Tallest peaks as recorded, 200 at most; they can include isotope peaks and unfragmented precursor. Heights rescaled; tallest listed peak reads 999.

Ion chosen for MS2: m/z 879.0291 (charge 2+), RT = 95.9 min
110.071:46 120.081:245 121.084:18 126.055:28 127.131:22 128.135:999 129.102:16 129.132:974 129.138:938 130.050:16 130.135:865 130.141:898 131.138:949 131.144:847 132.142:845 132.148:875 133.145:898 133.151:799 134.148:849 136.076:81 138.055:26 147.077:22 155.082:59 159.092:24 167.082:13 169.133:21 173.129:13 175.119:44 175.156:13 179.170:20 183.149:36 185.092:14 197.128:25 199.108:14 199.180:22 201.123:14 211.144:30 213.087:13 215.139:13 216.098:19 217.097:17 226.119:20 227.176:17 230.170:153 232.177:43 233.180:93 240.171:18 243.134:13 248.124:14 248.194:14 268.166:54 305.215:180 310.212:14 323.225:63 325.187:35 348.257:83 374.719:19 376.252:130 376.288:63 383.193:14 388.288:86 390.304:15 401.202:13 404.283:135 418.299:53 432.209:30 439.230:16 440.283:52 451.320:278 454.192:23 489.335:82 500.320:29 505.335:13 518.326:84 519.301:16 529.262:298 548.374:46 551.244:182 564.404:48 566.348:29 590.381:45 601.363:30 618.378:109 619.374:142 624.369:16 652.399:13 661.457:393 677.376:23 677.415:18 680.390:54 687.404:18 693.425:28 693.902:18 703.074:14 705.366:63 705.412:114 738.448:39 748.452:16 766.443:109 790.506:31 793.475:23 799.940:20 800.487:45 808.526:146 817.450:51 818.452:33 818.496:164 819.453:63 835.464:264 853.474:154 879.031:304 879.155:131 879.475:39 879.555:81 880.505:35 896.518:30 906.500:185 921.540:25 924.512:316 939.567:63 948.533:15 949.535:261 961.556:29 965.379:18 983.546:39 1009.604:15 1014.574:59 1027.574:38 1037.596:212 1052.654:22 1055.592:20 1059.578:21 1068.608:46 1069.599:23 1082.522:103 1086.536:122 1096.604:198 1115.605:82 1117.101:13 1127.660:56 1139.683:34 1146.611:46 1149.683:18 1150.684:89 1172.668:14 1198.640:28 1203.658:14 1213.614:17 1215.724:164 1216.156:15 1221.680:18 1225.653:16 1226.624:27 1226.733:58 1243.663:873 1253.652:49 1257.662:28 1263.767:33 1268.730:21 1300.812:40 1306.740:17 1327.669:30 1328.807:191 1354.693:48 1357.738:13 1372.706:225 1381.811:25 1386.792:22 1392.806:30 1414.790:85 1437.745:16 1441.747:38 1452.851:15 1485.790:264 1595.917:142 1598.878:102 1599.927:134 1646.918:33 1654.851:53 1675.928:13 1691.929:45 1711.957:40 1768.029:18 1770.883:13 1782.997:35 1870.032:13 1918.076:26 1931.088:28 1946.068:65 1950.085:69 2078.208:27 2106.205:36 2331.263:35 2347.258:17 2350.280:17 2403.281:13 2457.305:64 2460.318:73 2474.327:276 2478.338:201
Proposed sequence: [+304.2071]-ALESLMFPLK[+304.2071] (near certain, 99%)
Calculated monoisotopic mass: 1756.0454 Da | Precursor mass error: -1.0 ppm | Intensity explained: 60% | Protein: SET binding factor 2 (Sbf2, A0A8I6A009) | Location: 239-248 | Taxon: Rattus norvegicus | Order taken from the database: none
Peak identities: 451.320: y1; 564.404: y2; 661.457: y3; 808.526: y4; 939.567: y5; 1052.654: y6; 1139.683: y7; 1268.730: y8; 1381.811: y9; 376.252: b1; 489.335: b2; 618.378: b3; 705.412: b4; 818.496: b5; 949.535: b6; 1096.604: b7; 1306.740: b9; 687.404: b4-H2O; 800.487: b5-H2O; 348.257: a1; 590.381: a3; 677.415: a4; 921.540: a6; 1068.608: a7; 879.031: p^2; 120.081: imm(F); 305.215: tag ion; 127.131: reporter ion; 128.135: reporter ion; 129.132: reporter ion; 129.138: reporter ion; 130.135: reporter ion; 130.141: reporter ion; 131.138: reporter ion; 131.144: reporter ion; 132.142: reporter ion; 132.148: reporter ion; 133.145: reporter ion; 133.151: reporter ion; 134.148: reporter ion; 121.084: imm(F) 13C

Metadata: Organism(s): Rattus norvegicus. The sample: material: hippocampus; time: aged (70 weeks old at start); tmt mix: ethanol gavage and water gavage rats; fraction: 20. Peptides were generated by digestion with trypsin. Spectrometer: Q Exactive HF.